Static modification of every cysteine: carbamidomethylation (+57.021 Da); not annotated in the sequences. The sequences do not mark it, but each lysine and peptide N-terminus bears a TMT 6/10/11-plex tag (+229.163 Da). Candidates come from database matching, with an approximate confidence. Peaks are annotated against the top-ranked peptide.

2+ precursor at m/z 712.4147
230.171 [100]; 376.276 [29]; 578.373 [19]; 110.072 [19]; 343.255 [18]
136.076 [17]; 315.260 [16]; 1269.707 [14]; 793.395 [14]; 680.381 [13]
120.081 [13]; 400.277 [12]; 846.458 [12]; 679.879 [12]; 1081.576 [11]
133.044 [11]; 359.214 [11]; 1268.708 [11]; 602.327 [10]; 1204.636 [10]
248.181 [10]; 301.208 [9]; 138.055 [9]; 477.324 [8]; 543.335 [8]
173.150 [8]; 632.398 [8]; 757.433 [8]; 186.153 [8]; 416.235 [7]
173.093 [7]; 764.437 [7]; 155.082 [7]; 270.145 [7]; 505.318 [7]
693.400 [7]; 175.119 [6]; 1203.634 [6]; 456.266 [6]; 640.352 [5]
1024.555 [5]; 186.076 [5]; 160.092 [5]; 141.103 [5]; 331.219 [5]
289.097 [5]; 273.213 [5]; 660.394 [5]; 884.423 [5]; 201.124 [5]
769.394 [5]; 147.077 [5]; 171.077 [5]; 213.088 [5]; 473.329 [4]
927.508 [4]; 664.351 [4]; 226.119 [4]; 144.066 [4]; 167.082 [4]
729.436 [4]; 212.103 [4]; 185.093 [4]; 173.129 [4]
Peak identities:
ion	m/z
immonium Y	136.076
whole tag	230.171
a1	315.260
b1	343.255
y1	376.276
b2	400.277
y2	477.324
y3	578.373
a4	632.398
b4	660.394
y4	693.400
y5	764.437
b6	846.458
y6	927.508
y7	1024.555
y8	1081.576
Possible sequences:
1. LGPYAN(deam)TTK, probability 99%
Chemical formula: C59[13C]8H108N12[15N]2O19
Calculated mass: 1422.8124 Da
Share of listed intensity explained: 44%
Cleavages seen: 8 of 8
Taxon: Mus musculus
Order not shown by the fragments: none

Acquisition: Derived from Mus musculus. Experimental condition: strain: C57BL/6J; material: pancreatic islets.